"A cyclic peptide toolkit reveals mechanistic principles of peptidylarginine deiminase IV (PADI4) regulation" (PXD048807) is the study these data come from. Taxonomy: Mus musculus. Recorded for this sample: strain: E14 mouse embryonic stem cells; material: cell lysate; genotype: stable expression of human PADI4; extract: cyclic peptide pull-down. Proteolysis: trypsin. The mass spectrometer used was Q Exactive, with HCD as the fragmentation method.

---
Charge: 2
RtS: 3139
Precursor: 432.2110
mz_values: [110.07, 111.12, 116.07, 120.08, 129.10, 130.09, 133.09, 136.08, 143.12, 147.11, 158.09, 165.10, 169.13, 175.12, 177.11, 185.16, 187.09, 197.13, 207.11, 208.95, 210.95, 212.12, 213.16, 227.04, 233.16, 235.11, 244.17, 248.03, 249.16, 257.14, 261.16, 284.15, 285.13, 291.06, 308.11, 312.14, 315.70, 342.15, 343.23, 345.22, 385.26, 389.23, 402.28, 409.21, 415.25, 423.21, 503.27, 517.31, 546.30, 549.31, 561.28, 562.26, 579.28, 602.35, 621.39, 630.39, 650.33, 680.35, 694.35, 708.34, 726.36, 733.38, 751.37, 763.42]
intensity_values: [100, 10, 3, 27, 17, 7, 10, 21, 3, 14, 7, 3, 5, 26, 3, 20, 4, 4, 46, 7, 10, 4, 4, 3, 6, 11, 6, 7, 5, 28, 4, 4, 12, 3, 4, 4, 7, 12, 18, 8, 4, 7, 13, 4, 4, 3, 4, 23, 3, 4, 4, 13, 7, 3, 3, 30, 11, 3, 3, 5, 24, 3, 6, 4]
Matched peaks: y1 +R (175.12), y5 (579.28), y6 +F (726.36), b2 +HF (285.13), y1-NH3 (158.09), y5-H2O (561.28), y5-NH3 (562.26), y6-H2O (708.34), a2 (257.14), precursor-H2O++ (423.21), immonium H (110.07), immonium F (120.08)
Peptide matches:
- HFGM(ox)LSR: moderate
Measured neutral mass: 862.407 Da